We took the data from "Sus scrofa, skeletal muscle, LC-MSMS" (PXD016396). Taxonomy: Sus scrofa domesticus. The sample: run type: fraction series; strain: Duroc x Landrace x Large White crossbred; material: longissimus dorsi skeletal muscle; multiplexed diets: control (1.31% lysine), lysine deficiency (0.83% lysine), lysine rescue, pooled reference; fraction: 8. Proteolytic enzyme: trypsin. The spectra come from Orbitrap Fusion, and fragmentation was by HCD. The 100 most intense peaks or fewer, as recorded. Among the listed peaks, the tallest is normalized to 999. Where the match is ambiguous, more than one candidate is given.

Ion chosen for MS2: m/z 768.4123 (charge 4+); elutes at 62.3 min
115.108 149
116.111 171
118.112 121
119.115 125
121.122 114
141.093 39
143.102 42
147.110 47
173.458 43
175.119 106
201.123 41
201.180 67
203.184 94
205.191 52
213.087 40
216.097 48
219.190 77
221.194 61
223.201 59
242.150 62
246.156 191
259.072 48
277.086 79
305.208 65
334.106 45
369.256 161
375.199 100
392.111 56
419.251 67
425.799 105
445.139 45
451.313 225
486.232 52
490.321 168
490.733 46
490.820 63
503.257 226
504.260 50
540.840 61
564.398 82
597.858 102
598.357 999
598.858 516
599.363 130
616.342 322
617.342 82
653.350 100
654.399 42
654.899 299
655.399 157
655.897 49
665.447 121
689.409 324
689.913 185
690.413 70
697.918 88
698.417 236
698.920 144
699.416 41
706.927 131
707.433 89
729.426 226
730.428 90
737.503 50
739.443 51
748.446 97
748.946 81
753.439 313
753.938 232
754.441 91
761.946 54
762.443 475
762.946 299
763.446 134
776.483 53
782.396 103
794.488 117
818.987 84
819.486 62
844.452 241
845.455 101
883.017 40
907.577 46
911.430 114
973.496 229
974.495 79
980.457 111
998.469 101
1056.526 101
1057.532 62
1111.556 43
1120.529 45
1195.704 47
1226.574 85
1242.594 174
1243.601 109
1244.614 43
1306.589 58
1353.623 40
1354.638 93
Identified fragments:
mz,ion
175.119,y1+
246.156,y2+
375.199,y3+
503.257,y4+
616.342,y5+
729.426,y6+
844.452,y7+
973.496,y8+
1120.529,y9+
1306.589,y11+
737.503,b1+
369.256,b1++
425.799,b2++
490.321,b3++
540.840,b4++
1195.704,b5+
598.357,b5++
654.899,b6++
698.417,b7++
762.443,b8++
818.987,b9++
883.017,b10++
486.232,y4-NH3+
1056.526,y9-CH4SO+
1242.594,y11-CH4SO+
689.409,b7-H2O++
753.439,b8-H2O++
201.123,int(IS)
216.097,int(SQ)
242.150,int(QI)
259.072,int(EM[+15.9949]-H2O)
277.086,int(EM[+15.9949])
334.106,int(GEM[+15.9949])
392.111,int(M[+15.9949]ED)
115.108,tag reporter
116.111,tag reporter
118.112,tag reporter
119.115,tag reporter
121.122,tag reporter
490.820,b3++ isotope
504.260,y4+ isotope
598.858,b5++ isotope
599.363,b5++ 2nd isotope
617.342,y5+ isotope
655.399,b6++ isotope
655.897,b6++ 2nd isotope
689.913,b7-H2O++ isotope
690.413,b7-H2O++ 2nd isotope
698.920,b7++ isotope
699.416,b7++ 2nd isotope
730.428,y6+ isotope
753.938,b8-H2O++ isotope
754.441,b8-H2O++ 2nd isotope
762.946,b8++ isotope
763.446,b8++ 2nd isotope
819.486,b9++ isotope
845.455,y7+ isotope
974.495,y8+ isotope
1057.532,y9-CH4SO+ isotope
1243.601,y11-CH4SO+ isotope
1244.614,y11-CH4SO+ 2nd isotope
Sequences that fit:
  [+304.2054]-K[+304.2054]LETDISQIQGEM[+15.9949]EDIIQEAR	99%
Elemental formula: C116[13C]14H220N34[15N]2O46S
Calculated mass: 3069.6114 Da
Precursor mass error: +2.8 ppm
Matched intensity: 75%
Bond coverage: 19 of 20
Residues whose order the peaks leave open: G11-E12